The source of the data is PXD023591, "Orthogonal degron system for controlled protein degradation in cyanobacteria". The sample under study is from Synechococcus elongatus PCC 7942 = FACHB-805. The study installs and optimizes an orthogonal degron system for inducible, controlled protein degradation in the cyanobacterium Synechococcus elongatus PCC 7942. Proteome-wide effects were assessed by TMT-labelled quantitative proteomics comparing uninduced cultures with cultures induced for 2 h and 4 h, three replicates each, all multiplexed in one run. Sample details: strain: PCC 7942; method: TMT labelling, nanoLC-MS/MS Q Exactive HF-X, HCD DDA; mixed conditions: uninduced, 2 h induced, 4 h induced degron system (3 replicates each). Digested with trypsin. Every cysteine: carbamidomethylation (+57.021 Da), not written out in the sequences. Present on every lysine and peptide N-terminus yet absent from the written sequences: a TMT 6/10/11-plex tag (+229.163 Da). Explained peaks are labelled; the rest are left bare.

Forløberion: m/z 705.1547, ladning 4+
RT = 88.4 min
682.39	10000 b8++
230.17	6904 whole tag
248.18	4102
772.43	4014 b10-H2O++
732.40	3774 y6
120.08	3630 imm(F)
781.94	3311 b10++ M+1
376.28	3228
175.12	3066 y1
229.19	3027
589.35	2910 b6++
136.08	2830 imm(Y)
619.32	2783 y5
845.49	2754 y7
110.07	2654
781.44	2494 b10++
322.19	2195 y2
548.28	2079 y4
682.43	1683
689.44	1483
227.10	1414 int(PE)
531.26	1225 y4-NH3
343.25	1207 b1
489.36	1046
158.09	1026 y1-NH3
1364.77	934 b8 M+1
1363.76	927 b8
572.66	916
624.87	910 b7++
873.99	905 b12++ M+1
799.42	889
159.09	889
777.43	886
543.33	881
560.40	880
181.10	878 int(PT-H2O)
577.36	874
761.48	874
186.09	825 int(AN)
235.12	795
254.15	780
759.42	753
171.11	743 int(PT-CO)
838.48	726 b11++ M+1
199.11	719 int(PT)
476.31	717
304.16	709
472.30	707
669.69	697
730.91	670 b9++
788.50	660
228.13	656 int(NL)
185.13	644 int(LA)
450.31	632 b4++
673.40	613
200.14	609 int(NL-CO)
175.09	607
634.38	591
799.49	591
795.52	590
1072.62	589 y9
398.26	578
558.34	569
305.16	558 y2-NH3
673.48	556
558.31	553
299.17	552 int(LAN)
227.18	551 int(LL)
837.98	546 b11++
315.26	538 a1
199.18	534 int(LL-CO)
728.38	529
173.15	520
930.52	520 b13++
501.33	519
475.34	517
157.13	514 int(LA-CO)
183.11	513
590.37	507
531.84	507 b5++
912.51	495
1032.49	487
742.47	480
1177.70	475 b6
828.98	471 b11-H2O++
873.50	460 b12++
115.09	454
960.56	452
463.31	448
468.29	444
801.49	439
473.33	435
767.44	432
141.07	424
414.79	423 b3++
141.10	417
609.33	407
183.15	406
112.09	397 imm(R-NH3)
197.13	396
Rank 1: IKQAYDADPTLANLLLAPEFR
Conf.: 0.99
Chemical formula: C124[13C]8H211N29[15N]2O36 | Calculated monoisotopic mass: 2816.5842 Da | Precursor error: +1.9 ppm | Matched intensity: 63% | Cleavages seen: 18 of 20 | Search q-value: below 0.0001 | Order not fixed by the main ion series: K2-Q3, P18-E19